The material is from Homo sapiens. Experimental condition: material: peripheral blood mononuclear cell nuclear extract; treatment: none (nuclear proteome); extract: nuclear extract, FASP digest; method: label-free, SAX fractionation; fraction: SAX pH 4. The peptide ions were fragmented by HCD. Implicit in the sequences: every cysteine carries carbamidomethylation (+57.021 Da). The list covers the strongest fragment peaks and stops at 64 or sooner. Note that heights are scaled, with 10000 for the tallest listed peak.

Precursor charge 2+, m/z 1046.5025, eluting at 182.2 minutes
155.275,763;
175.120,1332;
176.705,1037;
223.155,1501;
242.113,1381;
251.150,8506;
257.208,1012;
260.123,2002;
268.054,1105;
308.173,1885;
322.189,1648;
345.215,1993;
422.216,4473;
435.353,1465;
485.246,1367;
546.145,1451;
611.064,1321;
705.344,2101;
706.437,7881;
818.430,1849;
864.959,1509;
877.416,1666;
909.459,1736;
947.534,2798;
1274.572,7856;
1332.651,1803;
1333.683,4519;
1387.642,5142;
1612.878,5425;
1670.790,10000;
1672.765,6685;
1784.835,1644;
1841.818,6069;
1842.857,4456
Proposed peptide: LHGNPWLCNCEILYFR (prob. 99%)
Calculated monoisotopic mass: 2090.9819 Da; Bonds covered: 8 of 15; Organism: Homo sapiens
Assignments: 175.120 [y1]; 223.155 [a2]; 251.150 [b2]; 308.173 [b3]; 322.189 [y2]; 422.216 [b4]; 485.246 [y3]; 705.344 [b6]; 818.430 [b7]; 1274.572 [y9]; 1387.642 [y10]; 1670.790 [y12]; 1784.835 [y13]; 1841.818 [y14]